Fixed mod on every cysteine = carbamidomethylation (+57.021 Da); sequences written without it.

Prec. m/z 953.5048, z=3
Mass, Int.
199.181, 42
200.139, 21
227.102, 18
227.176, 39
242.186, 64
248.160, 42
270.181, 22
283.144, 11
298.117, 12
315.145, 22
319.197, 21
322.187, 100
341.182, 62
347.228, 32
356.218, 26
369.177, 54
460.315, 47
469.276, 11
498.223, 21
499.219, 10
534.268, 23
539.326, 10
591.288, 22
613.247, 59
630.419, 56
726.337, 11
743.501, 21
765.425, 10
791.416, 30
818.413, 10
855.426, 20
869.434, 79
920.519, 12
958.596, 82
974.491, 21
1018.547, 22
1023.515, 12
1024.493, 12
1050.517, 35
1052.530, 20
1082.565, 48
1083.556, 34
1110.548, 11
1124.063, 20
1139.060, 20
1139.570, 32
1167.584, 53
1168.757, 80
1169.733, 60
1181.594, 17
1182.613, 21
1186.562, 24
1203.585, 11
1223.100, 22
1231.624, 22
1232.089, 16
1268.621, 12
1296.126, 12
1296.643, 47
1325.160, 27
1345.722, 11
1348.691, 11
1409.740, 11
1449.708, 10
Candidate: LLEYFVEEYFDQNPISQIGIIVTK (0.90)
Formula: C135H204N28O40
Monoisotopic mass: 2857.4790 Da
Error: +4.8 ppm
Bonds covered: 11 of 23
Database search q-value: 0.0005
Precursor neutral mass: 2857.493 Da
Order taken from the database: Y4-V6, F10-I15, S16-Q17, G19-I20, T23-K24
Marked peaks:
y9	958.60
y6	630.42
y4	460.32
a2	199.18
y2	248.16
b2	227.18
y3	347.23
b3	356.22
b9	1186.56
y7	743.50
y17-NH3++	974.49
b8	1023.52
b6	765.43

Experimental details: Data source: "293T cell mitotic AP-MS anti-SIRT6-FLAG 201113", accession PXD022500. The sample was obtained from Homo sapiens. The study asks how SIRT6 and the anaphase-promoting complex (APC/C) regulate each other during mitosis. HEK293T cells stably expressing FLAG-tagged SIRT6 or an empty vector were arrested in mitosis with paclitaxel, and anti-FLAG immunoprecipitates were analysed by affinity purification mass spectrometry to find SIRT6 interaction partners. Sample details: strain: HEK293T; material: cells; treatment: paclitaxel (mitotic arrest); time: mitosis; medium: DMEM with 10% fetal bovine serum; extract: anti-FLAG immunoprecipitation, in-gel digest. Protease for the digest: trypsin. MS2 spectra: HCD, acquired on Q Exactive HF.